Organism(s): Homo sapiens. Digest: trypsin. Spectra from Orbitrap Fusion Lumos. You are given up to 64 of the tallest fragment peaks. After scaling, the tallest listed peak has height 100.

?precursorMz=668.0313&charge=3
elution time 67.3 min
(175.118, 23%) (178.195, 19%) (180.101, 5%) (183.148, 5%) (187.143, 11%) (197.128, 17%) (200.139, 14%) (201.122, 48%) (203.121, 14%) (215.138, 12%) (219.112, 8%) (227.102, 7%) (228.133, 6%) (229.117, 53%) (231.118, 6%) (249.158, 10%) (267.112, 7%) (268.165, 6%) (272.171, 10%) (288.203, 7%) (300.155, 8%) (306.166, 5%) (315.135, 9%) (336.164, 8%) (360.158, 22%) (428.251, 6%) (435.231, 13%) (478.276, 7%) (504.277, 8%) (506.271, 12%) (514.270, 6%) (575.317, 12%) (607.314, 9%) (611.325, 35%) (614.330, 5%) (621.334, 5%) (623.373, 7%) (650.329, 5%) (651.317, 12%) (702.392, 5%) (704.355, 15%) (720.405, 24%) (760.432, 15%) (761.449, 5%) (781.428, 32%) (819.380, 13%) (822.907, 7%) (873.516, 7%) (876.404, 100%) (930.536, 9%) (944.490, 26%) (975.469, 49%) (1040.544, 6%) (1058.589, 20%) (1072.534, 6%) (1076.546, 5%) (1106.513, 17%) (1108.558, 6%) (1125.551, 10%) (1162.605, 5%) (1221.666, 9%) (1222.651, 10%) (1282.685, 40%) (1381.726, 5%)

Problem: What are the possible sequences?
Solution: {"ITAPTHVPLQYIGPNQPR": 0.99}

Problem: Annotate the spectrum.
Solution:
175.118 → y1
272.171 → y2
514.270 → y4
611.325 → y5
306.166 → y5++
781.428 → y7
944.490 → y8
1072.534 → y9
1282.685 → y11
215.138 → b2
621.334 → b6
720.405 → b7
930.536 → b9
1058.589 → b10
1221.666 → b11
651.317 → y6-NH3
197.128 → b2-H2O
268.165 → b3-H2O
702.392 → b7-H2O
187.143 → a2
336.164 → int. PTH
435.231 → int. PTHV

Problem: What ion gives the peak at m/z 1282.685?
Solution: You are looking at y11 at m/z 1282.685, which corresponds to the last 11 residues (PLQYIGPNQPR), charge 1+.

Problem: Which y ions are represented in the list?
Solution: y1, y2, y4, y5, y7, y8, y9 and y11.

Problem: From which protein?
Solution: Serine--tRNA ligase, mitochondrial (SARS2, Q9NP81), residues 490 to 507.